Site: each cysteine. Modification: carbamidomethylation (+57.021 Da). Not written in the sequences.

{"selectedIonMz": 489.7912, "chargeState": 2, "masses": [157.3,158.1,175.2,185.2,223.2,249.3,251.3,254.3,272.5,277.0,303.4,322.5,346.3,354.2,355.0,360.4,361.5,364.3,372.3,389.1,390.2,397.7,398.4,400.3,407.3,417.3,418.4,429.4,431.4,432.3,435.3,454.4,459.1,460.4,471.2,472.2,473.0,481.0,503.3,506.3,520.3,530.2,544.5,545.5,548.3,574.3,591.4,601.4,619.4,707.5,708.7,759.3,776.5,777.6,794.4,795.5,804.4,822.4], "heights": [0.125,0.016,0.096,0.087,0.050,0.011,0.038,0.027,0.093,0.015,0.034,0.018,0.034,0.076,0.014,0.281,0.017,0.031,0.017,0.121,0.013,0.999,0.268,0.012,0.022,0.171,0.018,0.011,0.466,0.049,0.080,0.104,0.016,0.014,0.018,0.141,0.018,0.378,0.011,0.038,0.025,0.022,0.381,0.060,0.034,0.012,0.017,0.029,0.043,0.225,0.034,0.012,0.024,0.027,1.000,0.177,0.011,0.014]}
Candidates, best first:
#1 AISYLAGKR - near certain, 99%
Calculated mass: 977.5658 Da; Backbone bonds with an ion: 8 of 8; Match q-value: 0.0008; Organism: Serendipita vermifera; Neutral mass: 977.568 Da; Residues the ladder does not order: none
Interpreted peaks:
157.3  a2 or y1-H2O
175.2  y1
185.2  b2
254.3  b3-H2O
303.4  y2
354.2  y6^2
360.4  y3
361.5  y3+i
397.7  y7^2
407.3  a4
417.3  b4-H2O
418.4  b4-H2O+i
431.4  y4
432.3  y4+i
435.3  b4
454.4  y8^2
481.0  prec-H2O^2
520.3  a5
544.5  y5
545.5  y5+i
548.3  b5
601.4  b6-H2O
619.4  b6
707.5  y6
708.7  y6+i
777.6  y7-NH3
794.4  y7
795.5  y7+i

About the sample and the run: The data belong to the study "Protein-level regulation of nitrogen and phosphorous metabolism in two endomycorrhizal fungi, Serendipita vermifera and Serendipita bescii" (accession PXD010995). Sample from Serendipita vermifera MAFF 305830. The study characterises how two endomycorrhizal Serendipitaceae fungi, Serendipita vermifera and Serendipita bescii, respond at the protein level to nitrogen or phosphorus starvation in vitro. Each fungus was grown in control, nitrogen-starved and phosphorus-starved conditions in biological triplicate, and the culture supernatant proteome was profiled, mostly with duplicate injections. Experimental condition: method: 2D LC-MS/MS, LTQ Orbitrap. Enzyme used for proteolysis: trypsin. Fragments were measured at unit resolution, so match them within 0.5 m/z.